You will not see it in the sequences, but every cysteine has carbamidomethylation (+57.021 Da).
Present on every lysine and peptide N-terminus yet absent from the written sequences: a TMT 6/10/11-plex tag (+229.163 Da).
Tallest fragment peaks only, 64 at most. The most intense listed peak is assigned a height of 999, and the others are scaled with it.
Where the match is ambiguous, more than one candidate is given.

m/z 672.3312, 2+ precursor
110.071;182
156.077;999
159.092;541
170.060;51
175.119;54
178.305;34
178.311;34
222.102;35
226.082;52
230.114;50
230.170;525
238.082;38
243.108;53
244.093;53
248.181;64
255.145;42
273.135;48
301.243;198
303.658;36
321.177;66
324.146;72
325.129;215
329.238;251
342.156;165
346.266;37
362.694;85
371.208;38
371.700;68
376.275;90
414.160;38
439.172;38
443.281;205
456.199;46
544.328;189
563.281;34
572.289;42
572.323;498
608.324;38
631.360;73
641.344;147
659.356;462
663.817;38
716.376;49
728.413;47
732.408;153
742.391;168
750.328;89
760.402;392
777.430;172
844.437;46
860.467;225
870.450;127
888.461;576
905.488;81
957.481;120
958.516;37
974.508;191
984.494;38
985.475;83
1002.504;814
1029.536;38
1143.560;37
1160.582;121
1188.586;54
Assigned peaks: 156.08 is y1 +H, 342.16 is y2 +W, 456.20 is y3 +N, 329.24 is b1 +V, 443.28 is b2 +N, 572.32 is b3 +E, 659.36 is b4 +S, 760.40 is b5 +T, 888.46 is b6 +Q, 1002.50 is b7 +N, 1188.59 is b8 +W, 324.15 is y2-H2O, 439.17 is y3-NH3, 641.34 is b4-H2O, 742.39 is b5-H2O, 870.45 is b6-H2O, 984.49 is b7-H2O, 985.48 is b7-NH3, 301.24 is a1, 544.33 is a3, 631.36 is a4, 732.41 is a5, 860.47 is a6, 974.51 is a7, 1160.58 is a8, 663.82 is p-NH3 2+, 226.08 is int(NE-H2O), 230.11 is int(TQ), 243.11 is int(QN), 244.09 is int(NE), 110.07 is imm H, 159.09 is imm W, 230.17 is cleaved tag
Rank 1: VNESTQNWH
Posterior probability: 99%
Formula: C55[13C]4H87N16[15N]O19; Precursor error: +0.7 ppm; Bonds covered: 8 of 8; Species: Mus musculus; Termini: one end was not made by the enzyme; Residues the ladder does not order: none

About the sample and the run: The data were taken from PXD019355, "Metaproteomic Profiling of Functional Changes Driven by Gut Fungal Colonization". In terms of species, the sample is from Mus musculus. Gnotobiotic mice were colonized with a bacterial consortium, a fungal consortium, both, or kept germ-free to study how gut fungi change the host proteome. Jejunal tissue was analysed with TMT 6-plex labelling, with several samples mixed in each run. Conditions of this sample: material: jejunal tissue. Peptides were produced with trypsin as the protease. Acquisition: HCD on Orbitrap Fusion Lumos.